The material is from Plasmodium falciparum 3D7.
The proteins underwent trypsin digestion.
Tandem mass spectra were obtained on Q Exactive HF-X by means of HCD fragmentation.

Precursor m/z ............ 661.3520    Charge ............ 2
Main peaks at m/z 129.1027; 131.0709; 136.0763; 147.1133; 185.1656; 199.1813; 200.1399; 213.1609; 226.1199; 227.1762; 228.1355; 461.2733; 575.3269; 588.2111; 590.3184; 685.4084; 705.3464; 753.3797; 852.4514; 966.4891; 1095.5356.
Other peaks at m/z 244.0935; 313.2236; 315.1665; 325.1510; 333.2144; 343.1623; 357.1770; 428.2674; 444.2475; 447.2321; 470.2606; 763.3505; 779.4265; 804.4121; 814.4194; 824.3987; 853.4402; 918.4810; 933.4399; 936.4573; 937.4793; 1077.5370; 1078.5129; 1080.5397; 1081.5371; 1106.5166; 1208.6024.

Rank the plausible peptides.
LIENVYEQSVK (confidence 99%)

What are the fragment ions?
129.1027: y1-H2O; 136.0763: immonium Y; 147.1133: y1; 199.1813: a2; 227.1762: b2; 244.0935: internal EN; 315.1665: internal QSV; 325.1510: internal ENV-H2O; 333.2144: y3; 343.1623: internal ENV; 357.1770: internal IEN; 444.2475: y4-NH3; 461.2733: y4; 470.2606: b4; 590.3184: y5; 753.3797: y6; 852.4514: y7; 966.4891: y8; 1078.5129: y9-NH3; 1095.5356: y9